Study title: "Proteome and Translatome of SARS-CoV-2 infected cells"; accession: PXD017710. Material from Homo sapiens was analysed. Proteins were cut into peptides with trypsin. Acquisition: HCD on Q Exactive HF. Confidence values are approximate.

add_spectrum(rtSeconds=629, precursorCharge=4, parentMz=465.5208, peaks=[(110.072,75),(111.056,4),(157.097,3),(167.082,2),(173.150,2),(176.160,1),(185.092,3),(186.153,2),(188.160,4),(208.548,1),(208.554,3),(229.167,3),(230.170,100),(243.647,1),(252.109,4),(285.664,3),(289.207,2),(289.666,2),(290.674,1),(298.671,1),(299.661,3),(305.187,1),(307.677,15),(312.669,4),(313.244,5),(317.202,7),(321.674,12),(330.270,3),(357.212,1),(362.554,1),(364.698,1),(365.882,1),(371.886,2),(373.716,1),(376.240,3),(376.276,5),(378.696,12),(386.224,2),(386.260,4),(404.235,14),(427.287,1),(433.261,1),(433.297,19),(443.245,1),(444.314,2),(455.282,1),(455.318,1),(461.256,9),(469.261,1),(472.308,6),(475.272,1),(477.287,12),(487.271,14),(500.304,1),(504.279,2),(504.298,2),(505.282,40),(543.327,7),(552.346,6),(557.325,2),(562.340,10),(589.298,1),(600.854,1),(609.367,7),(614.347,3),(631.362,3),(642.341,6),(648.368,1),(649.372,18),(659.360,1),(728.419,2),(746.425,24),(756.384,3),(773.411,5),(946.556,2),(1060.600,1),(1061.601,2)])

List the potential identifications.
(+229.16)-SSTHNK(+229.16)PSEGK(+229.16)
Assignment confidence: confident, 99%

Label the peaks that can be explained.
imm H = 110.072, internal-PS-CO = 157.097, internal-PS-H2O = 167.082, internal-PS = 185.092, whole tag = 230.170, internal-HN = 252.109, a1 = 289.207, b4-H2O++ = 312.669, b1 = 317.202, b4++ = 321.674, b6+++ = 371.886, y5++ = 373.716, a2 = 376.240, y1 = 376.276, b5++ = 378.696, b2-H2O = 386.224, b2 = 404.235, y2 = 433.297, internal-NK(+229.16)-CO = 444.314, internal-K(+229.16)P = 455.318, internal-NK(+229.16) = 472.308, a3 = 477.287, b3-H2O = 487.271, b3 = 505.282, y6++ = 552.346, b6++ = 557.325, y3 = 562.340, y7-NH3++ = 600.854, y7++ = 609.367, a4 = 614.347, y4-H2O = 631.362, b4 = 642.341, y4 = 649.372, y9++ = 728.419, y5 = 746.425, b5 = 756.384

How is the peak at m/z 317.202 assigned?
That peak, m/z 317.202, is b1: the first residue (S), charge 1+.

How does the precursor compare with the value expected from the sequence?
theoretical_mz=465.5202; error=+1.3 ppm.

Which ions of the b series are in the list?
b1, b2, b3, b4, b5 and b6.